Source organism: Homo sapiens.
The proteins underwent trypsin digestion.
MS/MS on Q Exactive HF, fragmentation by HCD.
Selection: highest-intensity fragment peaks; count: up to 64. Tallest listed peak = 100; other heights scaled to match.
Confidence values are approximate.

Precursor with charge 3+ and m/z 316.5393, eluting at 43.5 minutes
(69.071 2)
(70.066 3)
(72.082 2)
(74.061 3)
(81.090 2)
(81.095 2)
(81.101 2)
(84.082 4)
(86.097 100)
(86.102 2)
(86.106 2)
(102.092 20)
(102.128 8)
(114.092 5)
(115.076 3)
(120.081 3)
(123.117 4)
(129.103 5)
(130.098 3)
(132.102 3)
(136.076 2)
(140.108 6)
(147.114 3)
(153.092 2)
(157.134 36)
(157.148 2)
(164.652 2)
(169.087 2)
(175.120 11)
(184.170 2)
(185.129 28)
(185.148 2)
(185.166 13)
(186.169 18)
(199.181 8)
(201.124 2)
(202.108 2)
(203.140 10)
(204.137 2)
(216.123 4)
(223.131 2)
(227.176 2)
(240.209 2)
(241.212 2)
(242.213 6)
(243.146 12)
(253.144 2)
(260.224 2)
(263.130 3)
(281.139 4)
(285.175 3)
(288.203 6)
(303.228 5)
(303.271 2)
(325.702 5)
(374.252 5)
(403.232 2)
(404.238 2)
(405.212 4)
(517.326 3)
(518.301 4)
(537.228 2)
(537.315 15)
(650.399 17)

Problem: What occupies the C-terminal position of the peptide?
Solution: It is arginine (R).

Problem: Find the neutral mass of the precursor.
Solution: 946.596 Da, where the mass equals 3 times (m/z − 1.00728).

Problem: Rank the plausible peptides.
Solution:
* LAILYAKR | fairly high, 95%

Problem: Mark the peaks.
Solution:
175.120 → y1 +R
374.252 → y3 +AK
537.315 → y4 +Y
650.399 → y5 +L
325.702 → y5++
185.129 → b2 +LA
157.134 → a2
199.181 → int IL-CO
227.176 → int IL
84.082 → immonium K-NH3
86.097 → immonium L/I
136.076 → immonium Y